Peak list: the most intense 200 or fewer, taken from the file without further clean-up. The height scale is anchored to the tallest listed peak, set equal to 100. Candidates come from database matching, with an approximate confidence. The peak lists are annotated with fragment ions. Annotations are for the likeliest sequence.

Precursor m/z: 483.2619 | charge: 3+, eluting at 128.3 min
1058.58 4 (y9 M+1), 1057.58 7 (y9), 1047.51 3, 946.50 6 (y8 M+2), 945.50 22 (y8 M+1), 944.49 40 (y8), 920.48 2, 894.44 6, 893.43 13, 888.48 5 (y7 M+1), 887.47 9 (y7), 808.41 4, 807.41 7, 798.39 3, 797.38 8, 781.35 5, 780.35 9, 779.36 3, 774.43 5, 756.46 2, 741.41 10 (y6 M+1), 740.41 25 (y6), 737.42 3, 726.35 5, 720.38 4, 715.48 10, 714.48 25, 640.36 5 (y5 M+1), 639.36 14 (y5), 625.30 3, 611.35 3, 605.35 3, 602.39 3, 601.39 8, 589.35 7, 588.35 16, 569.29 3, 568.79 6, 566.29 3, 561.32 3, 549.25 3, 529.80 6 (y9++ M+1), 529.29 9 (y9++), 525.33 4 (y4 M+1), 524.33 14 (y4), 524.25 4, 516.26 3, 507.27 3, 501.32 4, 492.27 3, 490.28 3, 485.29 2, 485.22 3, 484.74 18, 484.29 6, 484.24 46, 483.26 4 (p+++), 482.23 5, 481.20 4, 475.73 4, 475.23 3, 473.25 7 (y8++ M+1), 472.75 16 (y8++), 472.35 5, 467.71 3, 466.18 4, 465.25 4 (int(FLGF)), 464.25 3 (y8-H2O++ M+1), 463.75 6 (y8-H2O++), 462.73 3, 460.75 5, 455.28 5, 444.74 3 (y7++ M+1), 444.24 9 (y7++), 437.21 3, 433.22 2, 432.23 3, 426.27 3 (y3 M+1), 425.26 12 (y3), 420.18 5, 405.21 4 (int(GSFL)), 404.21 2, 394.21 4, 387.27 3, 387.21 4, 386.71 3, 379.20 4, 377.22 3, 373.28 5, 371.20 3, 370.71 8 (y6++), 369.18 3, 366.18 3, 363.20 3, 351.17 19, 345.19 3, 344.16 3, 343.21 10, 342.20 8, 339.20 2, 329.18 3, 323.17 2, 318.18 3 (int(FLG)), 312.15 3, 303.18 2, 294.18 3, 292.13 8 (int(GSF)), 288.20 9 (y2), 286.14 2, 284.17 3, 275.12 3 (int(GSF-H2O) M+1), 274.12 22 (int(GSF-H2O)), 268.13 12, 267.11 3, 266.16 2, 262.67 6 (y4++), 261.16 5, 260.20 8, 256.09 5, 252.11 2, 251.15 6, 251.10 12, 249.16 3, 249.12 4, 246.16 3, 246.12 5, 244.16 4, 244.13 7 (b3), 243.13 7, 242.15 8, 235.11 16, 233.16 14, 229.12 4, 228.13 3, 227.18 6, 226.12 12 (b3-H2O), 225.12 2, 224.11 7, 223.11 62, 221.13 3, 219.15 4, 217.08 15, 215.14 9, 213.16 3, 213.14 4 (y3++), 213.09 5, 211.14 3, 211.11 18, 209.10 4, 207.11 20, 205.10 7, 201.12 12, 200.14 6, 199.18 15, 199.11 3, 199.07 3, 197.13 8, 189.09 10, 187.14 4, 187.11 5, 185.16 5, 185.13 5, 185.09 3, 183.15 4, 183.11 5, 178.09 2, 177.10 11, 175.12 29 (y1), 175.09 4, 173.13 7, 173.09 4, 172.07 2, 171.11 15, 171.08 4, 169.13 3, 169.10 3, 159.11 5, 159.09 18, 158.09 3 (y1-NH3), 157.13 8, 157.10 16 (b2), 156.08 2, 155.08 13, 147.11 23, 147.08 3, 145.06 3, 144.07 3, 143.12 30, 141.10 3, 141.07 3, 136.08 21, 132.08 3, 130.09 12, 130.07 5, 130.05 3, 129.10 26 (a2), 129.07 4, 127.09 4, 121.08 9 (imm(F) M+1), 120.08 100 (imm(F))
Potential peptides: {"VGSFLGFTDVHIR": "confident"}
Calculated mass: 1446.7619 Da
Precursor mass error: +1.3 ppm
Intensity explained: 33%
Bond coverage: 11 of 12
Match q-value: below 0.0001
Protein match: Guanine nucleotide exchange factor subunit RIC1 (RIC1, Q4ADV7)
Residues: 195-207

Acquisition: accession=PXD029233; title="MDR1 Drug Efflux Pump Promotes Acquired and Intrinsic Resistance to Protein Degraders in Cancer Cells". The sample was taken from Homo sapiens. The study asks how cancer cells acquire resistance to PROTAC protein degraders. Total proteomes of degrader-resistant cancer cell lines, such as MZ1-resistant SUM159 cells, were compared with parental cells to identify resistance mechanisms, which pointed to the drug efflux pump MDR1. Protease: trypsin. The fragmentation method was HCD.